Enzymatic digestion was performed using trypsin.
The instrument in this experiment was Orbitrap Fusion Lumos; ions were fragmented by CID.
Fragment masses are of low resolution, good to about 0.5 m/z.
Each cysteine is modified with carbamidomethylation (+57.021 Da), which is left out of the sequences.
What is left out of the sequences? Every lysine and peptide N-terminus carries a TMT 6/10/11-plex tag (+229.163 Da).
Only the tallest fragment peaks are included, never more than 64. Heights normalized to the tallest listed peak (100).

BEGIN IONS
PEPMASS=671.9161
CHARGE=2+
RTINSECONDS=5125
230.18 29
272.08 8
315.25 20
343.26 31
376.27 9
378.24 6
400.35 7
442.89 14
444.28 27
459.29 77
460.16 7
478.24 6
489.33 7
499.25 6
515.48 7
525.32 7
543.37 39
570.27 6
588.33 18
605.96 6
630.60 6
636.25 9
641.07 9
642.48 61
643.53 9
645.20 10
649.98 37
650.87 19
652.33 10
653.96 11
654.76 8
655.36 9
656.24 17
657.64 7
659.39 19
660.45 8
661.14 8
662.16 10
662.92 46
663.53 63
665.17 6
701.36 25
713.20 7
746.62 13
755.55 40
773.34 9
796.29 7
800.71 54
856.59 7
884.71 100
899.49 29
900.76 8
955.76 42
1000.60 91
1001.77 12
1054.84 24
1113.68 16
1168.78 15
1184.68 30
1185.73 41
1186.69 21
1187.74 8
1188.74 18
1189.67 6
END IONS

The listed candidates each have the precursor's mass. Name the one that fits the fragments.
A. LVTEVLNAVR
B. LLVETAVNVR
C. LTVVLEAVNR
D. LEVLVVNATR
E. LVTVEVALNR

C.

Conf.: near certain, 99%
Peak assignments: 459.29 -> y(4) | 588.33 -> y(5) +E | 701.36 -> y(6) +L | 899.49 -> y(8) +VV | 1000.60 -> y(9) +T | 343.26 -> b(1) +L | 444.28 -> b(2) +T | 543.37 -> b(3) +V | 642.48 -> b(4) +V | 755.55 -> b(5) +L | 884.71 -> b(6) +E | 955.76 -> b(7) +A | 1168.78 -> b(9) +VN | 272.08 -> y(2)-NH3 | 570.27 -> y(5)-H2O | 525.32 -> b(3)-H2O | 315.25 -> a(1) | 515.48 -> a(3) | 856.59 -> a(6) | 662.92 -> prec-H2O 2+ | 460.16 -> y(4) isotope | 643.53 -> b(4) isotope | 1001.77 -> y(9) isotope